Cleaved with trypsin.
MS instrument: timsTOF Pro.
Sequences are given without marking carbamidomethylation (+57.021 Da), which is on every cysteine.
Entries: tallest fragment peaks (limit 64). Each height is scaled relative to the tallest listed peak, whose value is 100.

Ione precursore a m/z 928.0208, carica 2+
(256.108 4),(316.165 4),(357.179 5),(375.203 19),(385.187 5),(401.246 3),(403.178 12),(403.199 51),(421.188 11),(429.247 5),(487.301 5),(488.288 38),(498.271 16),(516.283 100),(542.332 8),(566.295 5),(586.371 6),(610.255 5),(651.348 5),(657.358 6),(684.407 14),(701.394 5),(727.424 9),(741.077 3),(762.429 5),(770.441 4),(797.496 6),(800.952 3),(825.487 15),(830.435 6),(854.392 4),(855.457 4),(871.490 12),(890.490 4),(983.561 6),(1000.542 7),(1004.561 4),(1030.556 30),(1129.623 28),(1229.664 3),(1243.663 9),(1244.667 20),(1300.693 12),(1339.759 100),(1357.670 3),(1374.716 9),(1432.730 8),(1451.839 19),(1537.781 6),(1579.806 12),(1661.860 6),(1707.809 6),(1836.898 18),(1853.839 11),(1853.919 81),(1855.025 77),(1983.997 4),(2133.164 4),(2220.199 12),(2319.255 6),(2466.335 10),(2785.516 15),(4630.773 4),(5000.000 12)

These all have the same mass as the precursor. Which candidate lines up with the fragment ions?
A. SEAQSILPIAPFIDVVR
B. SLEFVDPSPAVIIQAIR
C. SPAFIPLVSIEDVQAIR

C, SPAFIPLVSIEDVQAIR.

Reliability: near certain, 99%
Peak assignments: 316.165 PAF internal; 375.203 a4; 385.187 b4-H2O; 403.199 b4; 487.301 y4; 488.288 a5; 498.271 b5-H2O; 516.283 b5; 586.371 y5; 701.394 y6; 797.496 a8; 825.487 b8; 830.435 y7; 1030.556 y9; 1129.623 y10; 1339.759 y12; 1855.025 parent
Apparently also in the isolation window: WSFMGPFQTIDLNAPK (2+), giving 421.188 b3; 429.247 y4; 542.332 y5; 657.358 y6; 770.441 y7; 871.490 y8; 1243.663 y11; 1300.693 y12